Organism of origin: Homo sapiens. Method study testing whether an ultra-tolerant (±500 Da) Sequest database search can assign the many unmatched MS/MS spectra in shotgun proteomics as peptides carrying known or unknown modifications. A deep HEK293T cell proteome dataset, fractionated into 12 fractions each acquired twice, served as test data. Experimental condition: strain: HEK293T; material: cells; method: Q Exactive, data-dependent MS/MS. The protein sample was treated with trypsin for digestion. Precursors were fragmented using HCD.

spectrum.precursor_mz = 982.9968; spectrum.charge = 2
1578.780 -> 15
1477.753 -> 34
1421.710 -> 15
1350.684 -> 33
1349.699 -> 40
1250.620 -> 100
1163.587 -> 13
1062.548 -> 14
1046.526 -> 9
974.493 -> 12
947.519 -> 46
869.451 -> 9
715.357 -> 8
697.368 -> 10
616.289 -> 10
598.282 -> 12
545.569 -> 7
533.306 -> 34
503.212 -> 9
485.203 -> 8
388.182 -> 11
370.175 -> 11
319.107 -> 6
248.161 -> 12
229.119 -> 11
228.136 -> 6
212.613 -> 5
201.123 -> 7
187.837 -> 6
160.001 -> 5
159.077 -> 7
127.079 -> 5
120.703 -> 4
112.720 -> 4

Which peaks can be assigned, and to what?
159.077 → internal SA
201.123 → a(2)
228.136 → internal GAV
229.119 → b(2)
248.161 → y(2)
533.306 → y(4)
598.282 → b(7)-18
616.289 → b(7)
715.357 → b(8)
947.519 → y(8)
974.493 → parent-17^2
1062.548 → y(9)
1163.587 → y(10)
1250.620 → y(11)
1349.699 → y(12)
1477.753 → y(14)
1578.780 → y(15)

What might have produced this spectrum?
  IDSATGAVSTDSVLDRETK [confident]